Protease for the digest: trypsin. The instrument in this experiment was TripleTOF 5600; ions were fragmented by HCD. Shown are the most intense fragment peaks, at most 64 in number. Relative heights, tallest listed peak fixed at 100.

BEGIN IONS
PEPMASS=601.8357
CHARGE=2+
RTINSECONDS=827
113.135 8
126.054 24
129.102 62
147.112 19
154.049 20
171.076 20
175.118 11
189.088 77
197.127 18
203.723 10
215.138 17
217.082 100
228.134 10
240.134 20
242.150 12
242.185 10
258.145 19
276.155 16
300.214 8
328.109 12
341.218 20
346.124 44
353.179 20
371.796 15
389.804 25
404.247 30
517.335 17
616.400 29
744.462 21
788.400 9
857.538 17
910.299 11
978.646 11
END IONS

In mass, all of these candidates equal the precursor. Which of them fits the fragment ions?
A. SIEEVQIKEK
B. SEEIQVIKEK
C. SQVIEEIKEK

The answer is SEEIQVIKEK, option B.

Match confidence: 0.99
Explained peaks: y1-H2O 129.102 | y1 147.112 | a2 189.088 | b2 217.082 | internal QV 228.134 | internal IQ 242.150 | internal IK 242.185 | y2-H2O 258.145 | y2 276.155 | b3-H2O 328.109 | internal IQV 341.218 | b3 346.124 | y3 404.247 | y4 517.335 | y5 616.400 | y6 744.462 | y7 857.538